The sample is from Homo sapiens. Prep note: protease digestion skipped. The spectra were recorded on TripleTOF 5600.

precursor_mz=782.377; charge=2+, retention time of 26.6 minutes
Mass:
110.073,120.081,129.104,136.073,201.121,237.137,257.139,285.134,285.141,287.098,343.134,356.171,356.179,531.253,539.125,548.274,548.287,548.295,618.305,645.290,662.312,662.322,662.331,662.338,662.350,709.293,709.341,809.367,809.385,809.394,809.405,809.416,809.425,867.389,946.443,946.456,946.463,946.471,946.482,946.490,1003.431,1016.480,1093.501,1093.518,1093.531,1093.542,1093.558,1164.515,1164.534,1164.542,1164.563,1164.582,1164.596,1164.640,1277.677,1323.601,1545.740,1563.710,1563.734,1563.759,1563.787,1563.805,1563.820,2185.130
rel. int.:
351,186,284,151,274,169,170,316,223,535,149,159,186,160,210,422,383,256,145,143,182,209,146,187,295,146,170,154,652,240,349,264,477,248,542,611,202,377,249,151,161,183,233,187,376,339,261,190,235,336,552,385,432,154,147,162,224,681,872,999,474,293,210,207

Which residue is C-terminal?
E (glutamate).

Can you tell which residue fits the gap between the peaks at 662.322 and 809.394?
The residue matching the gap of 147.072 is phenylalanine (F), residue mass 147.068.

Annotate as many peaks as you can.
548.287 y4, 662.322 y5, 809.394 y6, 946.456 y7, 1093.518 y8, 1164.563 y9, 1277.677 y10, 287.098 b3, 618.305 b6, 1016.480 b9, 531.253 y4-NH3, 645.290 y5-NH3, 548.274 b10-H2O²⁺, 1563.734 prec, 356.171 int AFH, 110.073 immonium H, 120.081 immonium F

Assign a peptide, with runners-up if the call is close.
- GNDIAFHFNPRFE: almost certain

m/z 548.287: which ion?
The ion at m/z 548.287 is y4, corresponding to the last 4 residues (PRFE), charge 1+.